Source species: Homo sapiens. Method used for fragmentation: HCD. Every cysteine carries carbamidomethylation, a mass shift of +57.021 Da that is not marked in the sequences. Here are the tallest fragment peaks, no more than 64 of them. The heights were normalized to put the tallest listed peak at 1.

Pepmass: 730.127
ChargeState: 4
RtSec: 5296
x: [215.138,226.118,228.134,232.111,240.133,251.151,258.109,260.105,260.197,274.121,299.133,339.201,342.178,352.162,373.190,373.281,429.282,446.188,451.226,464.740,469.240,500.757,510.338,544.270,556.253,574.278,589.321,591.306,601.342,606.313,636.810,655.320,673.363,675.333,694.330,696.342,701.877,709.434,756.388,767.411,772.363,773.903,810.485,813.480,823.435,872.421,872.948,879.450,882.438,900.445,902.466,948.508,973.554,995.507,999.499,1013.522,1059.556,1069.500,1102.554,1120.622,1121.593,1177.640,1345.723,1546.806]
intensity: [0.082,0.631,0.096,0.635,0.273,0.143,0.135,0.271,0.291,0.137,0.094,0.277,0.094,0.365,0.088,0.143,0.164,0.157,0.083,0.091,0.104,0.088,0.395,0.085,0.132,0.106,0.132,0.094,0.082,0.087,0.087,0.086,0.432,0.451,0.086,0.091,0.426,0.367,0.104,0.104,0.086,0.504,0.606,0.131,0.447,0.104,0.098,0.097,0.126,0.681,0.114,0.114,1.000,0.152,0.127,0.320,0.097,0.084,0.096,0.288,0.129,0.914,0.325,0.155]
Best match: STQEKTPQICVVGSGPAGFYTAQHLLK (confident)
Modified residues: only the fixed ones | Monoisotopic mass: 2916.4804 Da | Share of listed intensity explained: 75% | Backbone bonds with an ion: 17 of 26 | Protein: NADPH:adrenodoxin oxidoreductase, mitochondrial (FDXR, P22570) | Protein positions: 33-59 | Species: Homo sapiens | Observed mass: 2916.479 Da
Identified fragments: y2 at 260.197 | y3 at 373.281 | y4 at 510.338 | y6 at 709.434 | y7 at 810.485 | y8 at 973.554 | y9 at 1120.622 | y10 at 1177.640 | y10++ at 589.321 | y12 at 1345.723 | y12++ at 673.363 | y13++ at 701.877 | y15 at 1546.806 | y15++ at 773.903 | y16++ at 823.435 | b4 at 446.188 | b5 at 574.278 | b6 at 675.333 | b8 at 900.445 | b9 at 1013.522 | b11++ at 636.810 | b3-H2O at 299.133 | b8-H2O at 882.438 | b9-H2O at 995.507 | internal PQ at 226.118 | internal CV-CO at 232.111 | internal HL at 251.151 | internal QE at 258.109 | internal CV at 260.105 | internal IC at 274.121 | internal PQI at 339.201 | internal ICV at 373.190